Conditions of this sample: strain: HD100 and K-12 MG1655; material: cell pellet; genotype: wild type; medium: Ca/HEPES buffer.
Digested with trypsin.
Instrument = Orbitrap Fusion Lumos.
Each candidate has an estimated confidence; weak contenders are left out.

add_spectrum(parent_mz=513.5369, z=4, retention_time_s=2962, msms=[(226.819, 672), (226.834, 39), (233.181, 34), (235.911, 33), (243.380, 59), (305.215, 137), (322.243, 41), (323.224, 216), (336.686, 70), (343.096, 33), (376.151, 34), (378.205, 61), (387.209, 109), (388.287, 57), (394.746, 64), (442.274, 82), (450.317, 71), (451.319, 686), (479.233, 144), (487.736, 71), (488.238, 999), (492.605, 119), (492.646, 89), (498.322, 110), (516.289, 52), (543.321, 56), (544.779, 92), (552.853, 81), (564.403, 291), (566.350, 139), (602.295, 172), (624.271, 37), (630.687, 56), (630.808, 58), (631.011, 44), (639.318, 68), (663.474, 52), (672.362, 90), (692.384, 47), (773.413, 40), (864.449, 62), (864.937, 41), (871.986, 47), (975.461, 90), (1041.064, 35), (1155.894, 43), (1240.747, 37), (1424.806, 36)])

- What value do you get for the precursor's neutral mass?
  Computed: 2050.118 Da. Method: (m/z − 1.00728) × 4.

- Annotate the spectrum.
  451.319 = y1 +K[TMTpro], 564.403 = y2 +I, 663.474 = y3 +V, 442.274 = b1 +[TMTpro]-H, 543.321 = b2 +T, 672.362 = b3 +E, 336.686 = b3 2+, 773.413 = b4 +T, 387.209 = b4 2+, 975.461 = b6 +SD, 488.238 = b6 2+, 544.779 = b7 2+ +I, 602.295 = b8 2+ +D, 630.808 = b9 2+ +G, 378.205 = b4-H2O 2+, 479.233 = b6-H2O 2+, 305.215 = intact tag

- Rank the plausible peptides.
  [TMTpro]-HTETSDIDGQVIK[TMTpro]
Confidence in the match: 99%

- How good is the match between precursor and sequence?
  The m/z should be 513.5371 in theory, so the error is -0.3 ppm.

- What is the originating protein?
  Isoleucine--tRNA ligase (ileS, Q6MKX0), residues 1036 to 1048.